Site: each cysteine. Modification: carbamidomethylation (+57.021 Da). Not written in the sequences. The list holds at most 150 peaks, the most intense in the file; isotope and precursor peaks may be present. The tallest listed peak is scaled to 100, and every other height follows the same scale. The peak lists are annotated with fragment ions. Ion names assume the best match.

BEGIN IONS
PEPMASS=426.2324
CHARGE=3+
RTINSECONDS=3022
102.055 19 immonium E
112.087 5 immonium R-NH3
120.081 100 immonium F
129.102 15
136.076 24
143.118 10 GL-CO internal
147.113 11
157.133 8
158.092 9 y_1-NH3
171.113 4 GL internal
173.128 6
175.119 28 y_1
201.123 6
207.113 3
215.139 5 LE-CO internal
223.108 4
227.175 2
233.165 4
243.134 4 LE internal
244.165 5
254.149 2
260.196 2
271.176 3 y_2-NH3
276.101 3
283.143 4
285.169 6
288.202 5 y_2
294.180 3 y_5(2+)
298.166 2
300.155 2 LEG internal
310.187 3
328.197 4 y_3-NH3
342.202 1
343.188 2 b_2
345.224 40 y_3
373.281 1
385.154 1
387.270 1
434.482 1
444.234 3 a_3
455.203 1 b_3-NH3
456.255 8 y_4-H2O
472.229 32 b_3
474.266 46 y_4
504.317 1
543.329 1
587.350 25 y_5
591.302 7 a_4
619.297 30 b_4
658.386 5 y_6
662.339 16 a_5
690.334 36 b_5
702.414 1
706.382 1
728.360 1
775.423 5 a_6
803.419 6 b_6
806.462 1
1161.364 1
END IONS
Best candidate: RWEFALEGLR
How sure: very strong
Other candidates: none
Formula: C59H89N17O15
Theoretical neutral mass: 1275.6724 Da
Precursor error: +2.3 ppm
Share of listed intensity explained: 79%
Bond coverage: 8 of 9
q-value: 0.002
Precursor neutral mass: 1275.675 Da

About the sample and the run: The peptides result from digestion with trypsin. The mass spectrometer was Q Exactive HF.